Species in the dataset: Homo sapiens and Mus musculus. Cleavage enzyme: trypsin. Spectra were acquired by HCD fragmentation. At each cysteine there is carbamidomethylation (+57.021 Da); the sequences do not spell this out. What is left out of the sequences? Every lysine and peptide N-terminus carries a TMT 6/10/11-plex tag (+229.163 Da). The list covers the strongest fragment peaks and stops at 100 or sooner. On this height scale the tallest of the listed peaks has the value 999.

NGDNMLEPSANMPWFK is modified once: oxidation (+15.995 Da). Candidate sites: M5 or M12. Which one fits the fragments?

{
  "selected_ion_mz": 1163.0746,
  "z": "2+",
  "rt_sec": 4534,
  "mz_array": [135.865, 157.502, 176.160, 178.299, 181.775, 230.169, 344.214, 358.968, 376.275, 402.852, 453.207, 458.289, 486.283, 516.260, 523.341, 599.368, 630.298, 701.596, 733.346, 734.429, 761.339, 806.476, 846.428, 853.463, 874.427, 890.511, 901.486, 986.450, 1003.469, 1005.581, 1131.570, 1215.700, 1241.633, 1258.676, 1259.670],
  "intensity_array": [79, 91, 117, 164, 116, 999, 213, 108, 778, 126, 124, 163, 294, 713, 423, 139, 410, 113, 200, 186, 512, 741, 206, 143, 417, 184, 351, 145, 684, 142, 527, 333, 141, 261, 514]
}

The site turns out to be M12: NGDNMLEPSANM(+15.99)PWFK. A modification at M12 accounts for b5 at 761.339, b6 at 874.427 and b7 at 1003.469, whereas one at M5 does not.

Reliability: fairly high
Peak identities:
230.169 → tag ion
376.275 → y1
806.476 → y4
516.260 → b3
1003.469 → b7
761.339 → b5
523.341 → y2
874.427 → b6
630.298 → b4
1258.676 → y9-CH4SO
344.214 → b1
846.428 → a6
733.346 → a5
986.450 → b7-NH3